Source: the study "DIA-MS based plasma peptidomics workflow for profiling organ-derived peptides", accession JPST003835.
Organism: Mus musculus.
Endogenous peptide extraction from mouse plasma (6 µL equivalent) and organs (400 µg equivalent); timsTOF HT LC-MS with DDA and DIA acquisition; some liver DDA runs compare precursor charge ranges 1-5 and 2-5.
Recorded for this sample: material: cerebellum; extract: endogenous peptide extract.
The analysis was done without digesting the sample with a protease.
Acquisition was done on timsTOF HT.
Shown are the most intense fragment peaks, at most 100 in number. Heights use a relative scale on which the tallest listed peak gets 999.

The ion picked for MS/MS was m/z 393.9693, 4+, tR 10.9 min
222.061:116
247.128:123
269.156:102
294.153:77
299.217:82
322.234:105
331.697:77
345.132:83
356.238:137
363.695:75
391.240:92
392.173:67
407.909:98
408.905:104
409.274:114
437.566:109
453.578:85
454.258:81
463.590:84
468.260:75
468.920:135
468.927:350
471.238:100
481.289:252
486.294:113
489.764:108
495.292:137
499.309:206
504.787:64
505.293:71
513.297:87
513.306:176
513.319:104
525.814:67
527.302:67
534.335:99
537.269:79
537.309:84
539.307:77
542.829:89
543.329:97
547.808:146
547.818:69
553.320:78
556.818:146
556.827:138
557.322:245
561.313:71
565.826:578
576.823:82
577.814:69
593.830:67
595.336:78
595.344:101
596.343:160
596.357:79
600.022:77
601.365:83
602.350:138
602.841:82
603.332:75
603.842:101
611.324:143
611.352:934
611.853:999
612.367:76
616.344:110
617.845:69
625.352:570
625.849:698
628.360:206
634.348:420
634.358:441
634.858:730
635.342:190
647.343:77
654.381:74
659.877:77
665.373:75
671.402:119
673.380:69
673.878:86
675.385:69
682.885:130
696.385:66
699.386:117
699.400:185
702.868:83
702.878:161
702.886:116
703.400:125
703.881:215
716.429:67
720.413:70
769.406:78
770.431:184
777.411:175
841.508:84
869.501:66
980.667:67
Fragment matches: 635.342: y5+, 777.411: y7+, 625.849: y11++, 702.886: y13++, 468.927: y13+++, 561.313: b6-NH3+
Proposed peptides:
1) APPGRVAFAAVRSHH: 90%
Modified residues: none
Elemental formula: C70H109N25O17
Calculated mass: 1571.8433 Da
Mass error: +3.0 ppm
Explained intensity: 10%
Bond coverage: 4 of 14
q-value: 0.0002
Protein's organism: Mus musculus
Residues the ladder does not order: A1-P2, P3-G4, R5-F8, V11-H15